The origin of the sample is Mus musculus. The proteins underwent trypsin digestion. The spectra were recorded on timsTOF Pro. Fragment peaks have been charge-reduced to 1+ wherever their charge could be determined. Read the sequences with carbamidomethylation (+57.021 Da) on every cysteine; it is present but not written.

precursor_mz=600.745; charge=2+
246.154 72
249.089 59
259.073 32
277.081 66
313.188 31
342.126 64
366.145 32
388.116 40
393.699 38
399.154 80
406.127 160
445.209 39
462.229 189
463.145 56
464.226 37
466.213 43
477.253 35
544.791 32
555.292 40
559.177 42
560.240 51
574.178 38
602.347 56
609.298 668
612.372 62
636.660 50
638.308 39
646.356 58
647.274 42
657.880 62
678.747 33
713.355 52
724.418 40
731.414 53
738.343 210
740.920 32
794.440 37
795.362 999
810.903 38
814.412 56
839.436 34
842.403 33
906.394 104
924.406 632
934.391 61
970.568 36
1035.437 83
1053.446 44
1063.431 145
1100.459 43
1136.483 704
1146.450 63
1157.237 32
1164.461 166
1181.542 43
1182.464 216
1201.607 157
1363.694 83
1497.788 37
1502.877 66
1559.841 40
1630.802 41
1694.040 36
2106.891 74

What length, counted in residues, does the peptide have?
Residues: 10.

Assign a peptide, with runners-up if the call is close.
M[Oxidation]EEGEFSEAR, near certain

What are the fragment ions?
795.362 -> y7 | 609.298 -> y5 | 924.406 -> y8 | 738.343 -> y6 | 462.229 -> y4 | 406.127 -> b3 | 906.394 -> y8-H2O | 1035.437 -> y9-H2O | 246.154 -> y2 | 277.081 -> b2 | 342.126 -> b3-CH4SO | 249.089 -> a2 | 463.145 -> b4 | 1053.446 -> y9 | 388.116 -> b3-H2O | 574.178 -> b5-H2O | 259.073 -> b2-H2O

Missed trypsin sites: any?
None were missed.

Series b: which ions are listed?
b2, b3 and b4.

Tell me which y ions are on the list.
y2, y4, y5, y6, y7, y8 and y9.

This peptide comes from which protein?
Tubulin alpha-1A chain (Tuba1a, P68369), residues 413 to 422 (shared; other genes: 6).